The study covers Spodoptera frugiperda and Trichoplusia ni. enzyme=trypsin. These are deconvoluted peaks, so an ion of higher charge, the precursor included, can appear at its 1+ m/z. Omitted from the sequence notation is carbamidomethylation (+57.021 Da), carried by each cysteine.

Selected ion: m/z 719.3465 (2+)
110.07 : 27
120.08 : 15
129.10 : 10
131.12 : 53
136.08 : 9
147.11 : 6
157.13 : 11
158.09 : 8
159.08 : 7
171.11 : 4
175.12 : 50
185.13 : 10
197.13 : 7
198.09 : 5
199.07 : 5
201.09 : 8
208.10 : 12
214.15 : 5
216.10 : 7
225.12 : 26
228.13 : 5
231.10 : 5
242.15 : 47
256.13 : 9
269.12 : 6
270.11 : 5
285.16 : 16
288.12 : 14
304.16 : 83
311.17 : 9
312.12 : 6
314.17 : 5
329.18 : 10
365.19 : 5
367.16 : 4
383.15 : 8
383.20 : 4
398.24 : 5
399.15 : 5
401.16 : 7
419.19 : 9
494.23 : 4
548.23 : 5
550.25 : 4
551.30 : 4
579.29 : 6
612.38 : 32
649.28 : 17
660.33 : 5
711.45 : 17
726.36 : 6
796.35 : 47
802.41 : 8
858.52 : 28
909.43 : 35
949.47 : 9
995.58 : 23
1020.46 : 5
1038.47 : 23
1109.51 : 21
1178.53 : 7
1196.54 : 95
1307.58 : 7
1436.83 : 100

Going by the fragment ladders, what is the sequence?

Given a precursor m/z of 719.3465 and a charge of 2+, the neutral mass equals 1436.678 Da.

The y series is read from the C-terminus and starts from water plus a proton (19.018):
y1 175.12: +156.10 = R
y2 304.16: +129.04 = E
y3 419.19: +115.03 = D
y4 548.23: +129.04 = E
y5 649.28: +101.05 = T
y6 796.35: +147.07 = F
y7 909.43: +113.08 = L/I
y8 1038.47: +129.04 = E
y9 1109.51: +71.04 = A
y10 1196.54: +87.03 = S
End of the y ladder to MH+: 241.15 = maybe L/I + Q; order not shown

Take a proton (1.007) as the start and read the b series from the N-terminus:
b2 242.15: +241.14 = maybe L/I + Q; order not shown
b3 329.18: +87.03 = S

The steps fix {241.14}SAELFTEDER, where a mass stands for residues that they leave open. L = Leu or Ile.

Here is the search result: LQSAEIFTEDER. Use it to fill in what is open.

LQ weighs 241.143, for the gap of 241.14.
Its calculated mass is 1436.678 Da, and the precursor gives 1436.678.

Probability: 99%
Identified fragments: y1 +R 175.12 | y2 +E 304.16 | y3 +D 419.19 | y4 +E 548.23 | y5 +T 649.28 | y6 +F 796.35 | y7 +I 909.43 | y8 +E 1038.47 | y9 +A 1109.51 | y10 +S 1196.54 | b2 +LQ 242.15 | b3 +S 329.18 | y1-17 158.09 | y8-18 1020.46 | y10-18 1178.53 | y11-17 1307.58 | b2-17 225.12 | b3-18 311.17 | b4-17 383.20 | a2 214.15 | internal-SA 159.08 | internal-QS-18 198.09 | internal-AE 201.09 | internal-QS 216.10 | internal-TE 231.10 | internal-SAE-18 270.11 | internal-SAE 288.12 | internal-AEI 314.17 | Imm-F 120.08